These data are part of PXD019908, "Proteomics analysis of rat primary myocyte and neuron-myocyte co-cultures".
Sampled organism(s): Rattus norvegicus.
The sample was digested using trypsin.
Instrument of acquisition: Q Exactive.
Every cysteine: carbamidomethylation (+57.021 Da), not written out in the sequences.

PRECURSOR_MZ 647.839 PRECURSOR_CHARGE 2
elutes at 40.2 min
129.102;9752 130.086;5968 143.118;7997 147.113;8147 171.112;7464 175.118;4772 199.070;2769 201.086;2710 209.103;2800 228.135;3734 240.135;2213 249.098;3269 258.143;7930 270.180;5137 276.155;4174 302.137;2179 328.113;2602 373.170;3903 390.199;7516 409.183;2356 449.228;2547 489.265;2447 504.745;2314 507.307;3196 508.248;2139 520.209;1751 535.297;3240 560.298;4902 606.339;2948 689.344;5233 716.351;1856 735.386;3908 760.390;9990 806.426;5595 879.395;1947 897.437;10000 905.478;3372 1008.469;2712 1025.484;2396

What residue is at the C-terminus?
Lysine, symbol K.

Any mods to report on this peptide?
No, there is none to report.

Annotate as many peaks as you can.
129.10 -> y1-18, 130.09 -> y1-17, 143.12 -> a2, 147.11 -> y1, 171.11 -> b2, 201.09 -> internal AE, 209.10 -> internal HA, 228.14 -> internal VQ, 258.14 -> y2-18, 270.18 -> b3, 276.16 -> y2, 373.17 -> y3-17, 390.20 -> y3, 409.18 -> internal HAEA, 449.23 -> y8^2, 489.27 -> y4, 504.75 -> y9-17^2, 535.30 -> b5, 560.30 -> y5, 606.34 -> b6, 689.34 -> y6, 735.39 -> b7, 760.39 -> y7, 806.43 -> b8, 897.44 -> y8, 905.48 -> b9, 1008.47 -> y9-17, 1025.48 -> y9

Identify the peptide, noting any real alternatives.
GLVQHAEAVNEK
Est. probability: 99%

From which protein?
Laminin subunit alpha 2 (Lama2, A0A8I5ZPP7), residues 1771 to 1782; the same sequence is also encoded elsewhere (other genes: 1).